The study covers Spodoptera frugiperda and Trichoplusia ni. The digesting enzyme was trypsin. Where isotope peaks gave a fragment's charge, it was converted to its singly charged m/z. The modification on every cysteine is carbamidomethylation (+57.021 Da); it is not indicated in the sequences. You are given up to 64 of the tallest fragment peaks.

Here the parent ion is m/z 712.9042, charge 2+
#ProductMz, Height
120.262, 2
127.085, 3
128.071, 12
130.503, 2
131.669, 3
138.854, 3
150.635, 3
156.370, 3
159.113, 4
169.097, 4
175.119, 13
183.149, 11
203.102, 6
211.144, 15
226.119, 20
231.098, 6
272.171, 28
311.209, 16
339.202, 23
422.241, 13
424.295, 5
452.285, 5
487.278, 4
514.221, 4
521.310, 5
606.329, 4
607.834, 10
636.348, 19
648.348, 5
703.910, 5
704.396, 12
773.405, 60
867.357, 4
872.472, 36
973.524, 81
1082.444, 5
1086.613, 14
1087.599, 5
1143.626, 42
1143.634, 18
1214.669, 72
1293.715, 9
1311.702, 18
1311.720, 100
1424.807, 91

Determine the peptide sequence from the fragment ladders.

The uncharged mass of the precursor at m/z 712.9042 (2+) is 1423.794 Da.

y series, read from the C-terminus, starting from water plus a proton (19.018):
y1 175.119: +156.101 = R
y? 636.348: +461.229 = a stretch that the mass alone does not identify
y? 773.405: +137.057 = H
y? 872.472: +99.067 = V
y? 973.524: +101.052 = T
y? 1086.613: +113.089 = L/I
y? 1143.626: +57.013 = G
y? 1214.669: +71.043 = A
y? 1311.720: +97.051 = P
MH+ - last y ion: 113.08 = L/I

b ladder (N-terminus first), start = proton (1.007):
b2 211.144: +210.137 = possibly L/I + P (order not shown)
b? 339.202: +128.058 = possibly Q, or A + G (order not shown)
b? 452.285: +113.083 = L/I

Result: LPAGLTVH<gap 461.229>R, incomplete where a mass is shown. L = Leu or Ile.

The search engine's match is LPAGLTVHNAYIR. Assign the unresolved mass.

461.229: NAYI, 461.227 by calculation
Peptide mass: 1423.794 Da (calculated).

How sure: 99%
Peak assignments: 175.119 [y1] | 636.348 [y5] | 773.405 [y6] | 872.472 [y7] | 973.524 [y8] | 1086.613 [y9] | 1143.626 [y10] | 1214.669 [y11] | 607.834 [y11^2] | 1311.720 [y12] | 211.144 [b2] | 339.202 [b4] | 452.285 [b5] | 1293.715 [y12-H2O] | 183.149 [a2] | 311.209 [a4] | 424.295 [a5] | 703.910 [precursor-H2O^2] | 704.396 [precursor-NH3^2] | 1424.807 [precursor] | 169.097 [PA internal] | 226.119 [PAG internal]